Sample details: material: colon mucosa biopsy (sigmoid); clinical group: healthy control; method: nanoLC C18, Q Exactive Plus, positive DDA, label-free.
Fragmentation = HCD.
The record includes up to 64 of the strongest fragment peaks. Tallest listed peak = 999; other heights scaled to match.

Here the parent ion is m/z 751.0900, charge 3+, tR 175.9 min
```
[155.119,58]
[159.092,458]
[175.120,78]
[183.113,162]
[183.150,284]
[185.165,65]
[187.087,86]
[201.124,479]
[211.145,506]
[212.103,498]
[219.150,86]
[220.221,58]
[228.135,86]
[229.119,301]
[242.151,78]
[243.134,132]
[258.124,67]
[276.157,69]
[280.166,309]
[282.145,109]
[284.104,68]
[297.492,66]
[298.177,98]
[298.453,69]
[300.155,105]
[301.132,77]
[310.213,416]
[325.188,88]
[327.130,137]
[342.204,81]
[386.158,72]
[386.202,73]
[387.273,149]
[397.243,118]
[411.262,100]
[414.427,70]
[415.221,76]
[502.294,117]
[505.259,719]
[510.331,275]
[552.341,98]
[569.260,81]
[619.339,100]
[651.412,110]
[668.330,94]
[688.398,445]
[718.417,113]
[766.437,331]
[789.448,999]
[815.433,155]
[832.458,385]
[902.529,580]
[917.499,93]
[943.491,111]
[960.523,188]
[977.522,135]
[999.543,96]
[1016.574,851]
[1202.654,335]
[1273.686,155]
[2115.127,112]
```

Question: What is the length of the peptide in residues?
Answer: A total of 19 residues.

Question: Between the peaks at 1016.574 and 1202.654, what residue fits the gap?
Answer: Spacing 186.080 -> tryptophan (W), residue mass 186.079.

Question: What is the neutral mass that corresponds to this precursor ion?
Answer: M = (m/z − 1.00728) × 3 = 2250.248 Da.

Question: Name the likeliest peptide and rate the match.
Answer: IHRKSKEVAWNLTSVDLVR
Estimated confidence: 90%

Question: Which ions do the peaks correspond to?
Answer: imm(W) at 159.092, y1 at 175.120, internal EVA-H2O at 282.145, internal EVA at 300.155, y3 at 387.273, internal SVDL at 415.221, y4 at 502.294, y6 at 688.398, y7 at 789.448, y8 at 902.529, y9-NH3 at 999.543, y9 at 1016.574, y10 at 1202.654, y11 at 1273.686

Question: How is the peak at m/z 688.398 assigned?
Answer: Peak at m/z 688.398, assigned y6: the last 6 residues (SVDLVR), charge 1+.

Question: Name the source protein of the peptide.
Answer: Peroxisomal acyl-coenzyme A oxidase 1 (ACOX1, Q15067), residues 507 to 525.